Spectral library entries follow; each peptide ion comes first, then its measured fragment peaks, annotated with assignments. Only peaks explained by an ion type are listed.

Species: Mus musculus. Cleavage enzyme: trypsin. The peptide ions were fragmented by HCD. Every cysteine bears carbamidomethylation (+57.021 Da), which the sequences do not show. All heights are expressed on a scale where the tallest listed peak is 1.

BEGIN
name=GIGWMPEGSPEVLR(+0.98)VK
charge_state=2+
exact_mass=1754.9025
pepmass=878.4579
Peak m/z	Height	label
104.053	0.12	M immonium
129.102	0.22	y1-H2O
143.118	0.18	a2
147.112	0.10	y1
159.091	1.00	W immonium
171.113	0.13	b2
228.134	0.28	b3
246.181	0.16	y2
284.123	0.09	internal PEG
326.171	0.13	internal PEV
371.155	0.18	internal PEGS
375.148	0.12	internal GWM
386.218	0.66	a4
403.265	0.10	y3
414.213	0.30	b4
439.255	0.09	internal PEVL
516.351	0.11	y4
517.259	0.46	a5
545.253	0.24	b5
597.822	0.09	y11-NH3++
606.335	0.28	y11++
824.489	0.12	y7-NH3
841.514	0.18	y7
985.567	0.16	y9
1194.636	0.43	y11-NH3
1211.662	0.60	y11
END
Probability correct: 90%

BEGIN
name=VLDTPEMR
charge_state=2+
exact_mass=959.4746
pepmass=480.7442
Peak m/z	Height	label
102.055	0.17	E immonium
104.053	0.14	M immonium
175.119	0.47	y1
185.165	1.00	a2
213.159	0.22	b2
306.159	0.26	y2
532.255	0.27	y4
633.301	0.43	y5
748.327	0.66	y6
861.414	0.15	y7
END
Probability correct: 99%

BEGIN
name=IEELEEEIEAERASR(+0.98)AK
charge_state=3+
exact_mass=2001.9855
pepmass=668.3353
Peak m/z	Height	label
102.055	0.15	E immonium
129.102	0.21	y1-H2O
130.086	0.07	y1-NH3
147.113	0.16	y1
200.139	0.07	y2-H2O
201.123	0.10	y2-NH3
215.139	1.00	a2
218.150	0.40	y2
225.123	0.08	b2-H2O
231.097	0.06	internal EE-CO
241.082	0.13	internal EE-H2O
243.134	0.92	b2
259.092	0.27	internal EE
354.166	0.12	b3-H2O
370.124	0.05	internal EEE-H2O
372.176	0.34	b3
388.134	0.07	internal EEE
501.218	0.08	internal EELE
566.309	0.06	y10++
630.832	0.06	y11++
686.840	0.05	y12-NH3++
695.352	0.13	y12++
751.362	0.10	y13-NH3++
759.872	0.16	y13++
807.899	0.06	y14-NH3++
816.414	0.11	y14++
871.929	0.04	y15-H2O++
872.428	0.13	y15-NH3++
880.936	0.14	y15++
889.486	0.05	y8
936.946	0.07	y16-NH3++
945.459	0.07	y16++
1000.510	0.05	y9-H2O
1018.528	0.07	y9
1131.610	0.05	y10
END
Probability correct: 90%